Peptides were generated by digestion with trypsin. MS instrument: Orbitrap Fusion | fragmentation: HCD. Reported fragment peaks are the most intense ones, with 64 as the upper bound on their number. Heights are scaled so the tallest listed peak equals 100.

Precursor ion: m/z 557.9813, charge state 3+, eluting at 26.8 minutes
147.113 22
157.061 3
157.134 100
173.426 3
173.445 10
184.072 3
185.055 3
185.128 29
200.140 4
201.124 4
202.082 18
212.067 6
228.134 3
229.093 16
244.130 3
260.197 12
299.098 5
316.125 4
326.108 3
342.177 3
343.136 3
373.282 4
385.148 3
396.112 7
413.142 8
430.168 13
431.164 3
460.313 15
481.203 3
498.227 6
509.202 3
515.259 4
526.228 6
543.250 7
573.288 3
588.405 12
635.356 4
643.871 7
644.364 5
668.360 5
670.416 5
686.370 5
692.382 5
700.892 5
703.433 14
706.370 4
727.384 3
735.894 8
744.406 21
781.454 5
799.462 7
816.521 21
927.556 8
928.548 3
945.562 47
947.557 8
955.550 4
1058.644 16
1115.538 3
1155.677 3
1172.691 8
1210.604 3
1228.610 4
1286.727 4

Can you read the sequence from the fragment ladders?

The precursor m/z of 557.9813 at charge 3+ translates to a neutral mass of 1670.922 Da.

y ladder, starting at 19.018 for water plus a proton, read from the C-terminus:
y1 147.113: +128.095 = K
y2 260.197: +113.084 = L/I
y3 373.282: +113.085 = L/I
y4 460.313: +87.031 = S
y5 588.405: +128.092 = K
y6 703.433: +115.028 = D
y7 816.521: +113.088 = L/I
y8 945.562: +129.041 = E
y9 1058.644: +113.082 = L/I
y10 1172.691: +114.047 = N
y11 1286.727: +114.036 = N
Step from the final y ion to the whole peptide (MH+): 385.20 = an unresolved gap

That gives [385.20]NNLELDKSLLK; these steps do not settle the rest. L = Leu or Ile.

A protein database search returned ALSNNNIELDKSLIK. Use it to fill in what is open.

The gap of 385.20 is ALSN, calculated 385.196.
Whole peptide: calculated 1670.920 Da, measured 1670.922.

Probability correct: 99%
Labelled peaks: 147.113 -> y1, 260.197 -> y2, 373.282 -> y3, 460.313 -> y4, 588.405 -> y5, 703.433 -> y6, 816.521 -> y7, 945.562 -> y8, 1058.644 -> y9, 1172.691 -> y10, 1286.727 -> y11, 643.871 -> y11(2+), 700.892 -> y12(2+), 744.406 -> y13(2+), 185.128 -> b2, 927.556 -> y8-H2O, 635.356 -> y11-NH3(2+), 692.382 -> y12-NH3(2+), 735.894 -> y13-NH3(2+), 157.134 -> a2, 184.072 -> internal SN-H2O, 200.140 -> internal NI-CO, 201.124 -> internal LS, 202.082 -> internal SN, 228.134 -> internal NI, 229.093 -> internal NN, 244.130 -> internal DK, 316.125 -> internal SNN, 342.177 -> internal NNI, 343.136 -> internal NNN, 430.168 -> internal SNNN